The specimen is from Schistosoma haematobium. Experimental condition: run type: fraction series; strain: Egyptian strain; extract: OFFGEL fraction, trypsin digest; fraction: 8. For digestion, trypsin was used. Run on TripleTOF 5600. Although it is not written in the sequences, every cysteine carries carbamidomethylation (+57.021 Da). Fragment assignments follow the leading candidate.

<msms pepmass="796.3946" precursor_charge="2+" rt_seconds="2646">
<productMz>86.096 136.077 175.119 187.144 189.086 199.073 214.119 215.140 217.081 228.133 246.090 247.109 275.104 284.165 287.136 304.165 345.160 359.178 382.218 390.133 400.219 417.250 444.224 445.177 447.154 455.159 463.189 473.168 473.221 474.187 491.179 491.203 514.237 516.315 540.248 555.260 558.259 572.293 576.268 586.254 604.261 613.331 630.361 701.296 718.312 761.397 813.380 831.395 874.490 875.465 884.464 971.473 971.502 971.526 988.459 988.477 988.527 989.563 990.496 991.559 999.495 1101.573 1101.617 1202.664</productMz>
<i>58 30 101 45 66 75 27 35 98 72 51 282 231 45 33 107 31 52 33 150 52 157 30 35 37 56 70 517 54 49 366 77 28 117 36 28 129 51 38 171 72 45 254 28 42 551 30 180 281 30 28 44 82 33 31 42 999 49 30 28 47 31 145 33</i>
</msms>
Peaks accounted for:
175.119: y1 +R
304.165: y2 +E
417.250: y3 +L
516.315: y4 +V
630.361: y5 +N
761.397: y6 +M
874.490: y7 +L
988.527: y8 +N
1101.617: y9 +I
1202.664: y10 +T
275.104: b2 +(pyro)-QY
390.133: b3 +D
491.179: b4 +T
604.261: b5 +I
718.312: b6 +N
831.395: b7 +L
287.136: y2-NH3
400.219: y3-NH3
613.331: y5-NH3
971.502: y8-NH3
473.168: b4-H2O
586.254: b5-H2O
813.380: b7-H2O
247.109: a2
463.189: a4
576.268: a5
187.144: int TI-CO
199.073: int DT-H2O
214.119: int NV
215.140: int TI
217.081: int DT
246.090: int MN
345.160: int MNV
359.178: int NLM
473.221: int NLMN
86.096: imm(L/I)
136.077: imm(Y)
Match: (pyro)-QYDTINLMNVLER
Estimated confidence: 0.99
Modifications: cyclisation to pyroglutamate on the N-terminus
Monoisotopic mass: 1590.7712 Da
Share of listed intensity explained: 83%
Neutral mass: 1590.775 Da
Order not shown by the fragments: Q1-Y2